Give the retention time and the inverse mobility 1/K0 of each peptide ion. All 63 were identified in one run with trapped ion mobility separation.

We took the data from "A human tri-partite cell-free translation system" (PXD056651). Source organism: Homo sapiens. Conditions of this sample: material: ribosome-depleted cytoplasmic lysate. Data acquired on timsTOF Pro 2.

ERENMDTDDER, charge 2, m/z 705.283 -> 1/K0 0.961, RT 9.4 min
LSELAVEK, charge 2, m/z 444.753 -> 1/K0 0.775, RT 53.9 min
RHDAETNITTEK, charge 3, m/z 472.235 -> 1/K0 0.773, RT 9.8 min
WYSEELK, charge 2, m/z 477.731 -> 1/K0 0.850, RT 39.8 min
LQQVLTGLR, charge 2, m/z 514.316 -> 1/K0 0.844, RT 53.3 min
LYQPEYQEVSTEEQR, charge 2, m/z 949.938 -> 1/K0 1.104, RT 47.0 min
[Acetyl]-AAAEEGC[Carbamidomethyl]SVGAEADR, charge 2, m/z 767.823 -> 1/K0 0.992, RT 36.8 min
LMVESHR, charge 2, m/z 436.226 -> 1/K0 0.781, RT 13.4 min
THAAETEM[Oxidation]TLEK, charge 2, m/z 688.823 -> 1/K0 0.939, RT 13.2 min
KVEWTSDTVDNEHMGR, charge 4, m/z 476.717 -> 1/K0 0.734, RT 34.5 min
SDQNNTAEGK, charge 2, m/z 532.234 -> 1/K0 0.807, RT 1.9 min
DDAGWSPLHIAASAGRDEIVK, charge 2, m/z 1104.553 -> 1/K0 1.244, RT 75.5 min
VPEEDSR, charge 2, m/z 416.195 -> 1/K0 0.756, RT 9.4 min
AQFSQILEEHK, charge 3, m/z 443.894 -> 1/K0 0.736, RT 48.2 min
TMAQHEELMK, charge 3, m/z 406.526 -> 1/K0 0.737, RT 20.2 min
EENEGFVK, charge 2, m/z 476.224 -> 1/K0 0.813, RT 20.9 min
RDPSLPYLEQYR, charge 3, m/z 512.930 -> 1/K0 0.832, RT 60.0 min
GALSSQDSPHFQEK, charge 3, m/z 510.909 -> 1/K0 0.806, RT 27.3 min
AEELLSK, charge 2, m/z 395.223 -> 1/K0 0.743, RT 23.7 min
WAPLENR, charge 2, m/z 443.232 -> 1/K0 0.790, RT 40.2 min
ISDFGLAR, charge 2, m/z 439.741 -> 1/K0 0.781, RT 48.9 min
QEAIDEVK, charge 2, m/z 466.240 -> 1/K0 0.798, RT 21.3 min
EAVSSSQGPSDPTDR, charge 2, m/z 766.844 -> 1/K0 0.959, RT 18.2 min
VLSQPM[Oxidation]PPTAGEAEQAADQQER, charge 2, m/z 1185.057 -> 1/K0 1.200, RT 49.5 min
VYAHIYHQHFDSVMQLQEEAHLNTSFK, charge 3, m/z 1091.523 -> 1/K0 1.221, RT 68.4 min
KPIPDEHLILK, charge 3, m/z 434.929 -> 1/K0 0.739, RT 44.0 min
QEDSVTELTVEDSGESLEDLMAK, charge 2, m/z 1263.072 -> 1/K0 1.312, RT 94.9 min
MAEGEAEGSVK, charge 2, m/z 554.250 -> 1/K0 0.856, RT 14.6 min
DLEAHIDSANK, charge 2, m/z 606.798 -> 1/K0 0.897, RT 26.0 min
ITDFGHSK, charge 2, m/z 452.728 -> 1/K0 0.797, RT 13.1 min
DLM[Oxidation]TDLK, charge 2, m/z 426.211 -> 1/K0 0.770, RT 33.3 min
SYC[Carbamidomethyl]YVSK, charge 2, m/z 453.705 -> 1/K0 0.792, RT 19.4 min
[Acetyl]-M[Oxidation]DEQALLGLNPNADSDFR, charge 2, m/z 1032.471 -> 1/K0 1.219, RT 93.5 min
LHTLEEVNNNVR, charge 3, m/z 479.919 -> 1/K0 0.788, RT 31.2 min
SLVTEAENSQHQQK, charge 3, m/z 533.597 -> 1/K0 0.832, RT 22.4 min
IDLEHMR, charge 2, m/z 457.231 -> 1/K0 0.803, RT 35.8 min
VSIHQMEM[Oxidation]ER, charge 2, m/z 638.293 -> 1/K0 0.926, RT 19.1 min
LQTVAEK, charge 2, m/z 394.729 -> 1/K0 0.725, RT 13.8 min
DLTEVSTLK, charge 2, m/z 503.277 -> 1/K0 0.825, RT 50.0 min
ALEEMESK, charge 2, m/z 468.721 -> 1/K0 0.780, RT 19.6 min
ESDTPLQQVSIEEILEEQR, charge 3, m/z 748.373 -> 1/K0 0.957, RT 98.9 min
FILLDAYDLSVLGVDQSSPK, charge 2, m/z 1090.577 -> 1/K0 1.339, RT 104.8 min
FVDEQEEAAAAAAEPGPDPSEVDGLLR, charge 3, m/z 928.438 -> 1/K0 1.019, RT 85.5 min
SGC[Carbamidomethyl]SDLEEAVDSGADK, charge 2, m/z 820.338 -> 1/K0 1.027, RT 43.6 min
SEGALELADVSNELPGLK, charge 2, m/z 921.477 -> 1/K0 1.158, RT 77.4 min
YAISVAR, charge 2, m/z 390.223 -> 1/K0 0.748, RT 34.4 min
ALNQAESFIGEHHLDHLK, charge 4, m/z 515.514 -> 1/K0 0.767, RT 55.2 min
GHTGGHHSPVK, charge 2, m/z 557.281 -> 1/K0 0.841, RT 1.4 min
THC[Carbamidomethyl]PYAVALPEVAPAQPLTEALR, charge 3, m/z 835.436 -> 1/K0 0.953, RT 90.6 min
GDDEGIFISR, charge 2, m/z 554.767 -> 1/K0 0.861, RT 52.2 min
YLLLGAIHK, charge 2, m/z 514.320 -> 1/K0 0.871, RT 60.4 min
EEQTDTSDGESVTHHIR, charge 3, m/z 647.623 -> 1/K0 0.855, RT 18.7 min
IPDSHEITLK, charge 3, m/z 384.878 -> 1/K0 0.686, RT 37.7 min
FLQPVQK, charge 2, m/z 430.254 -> 1/K0 0.766, RT 32.7 min
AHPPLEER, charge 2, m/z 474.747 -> 1/K0 0.809, RT 13.4 min
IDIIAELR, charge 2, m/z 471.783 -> 1/K0 0.820, RT 77.1 min
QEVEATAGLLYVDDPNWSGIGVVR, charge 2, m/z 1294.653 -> 1/K0 1.310, RT 103.7 min
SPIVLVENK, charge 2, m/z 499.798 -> 1/K0 0.819, RT 48.4 min
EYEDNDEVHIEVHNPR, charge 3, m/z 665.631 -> 1/K0 0.891, RT 36.5 min
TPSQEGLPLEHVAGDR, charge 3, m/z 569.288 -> 1/K0 0.821, RT 49.5 min
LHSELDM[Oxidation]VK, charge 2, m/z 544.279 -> 1/K0 0.860, RT 22.0 min
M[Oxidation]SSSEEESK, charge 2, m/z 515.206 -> 1/K0 0.802, RT 1.3 min
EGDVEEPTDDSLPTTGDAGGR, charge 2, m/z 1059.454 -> 1/K0 1.144, RT 47.1 min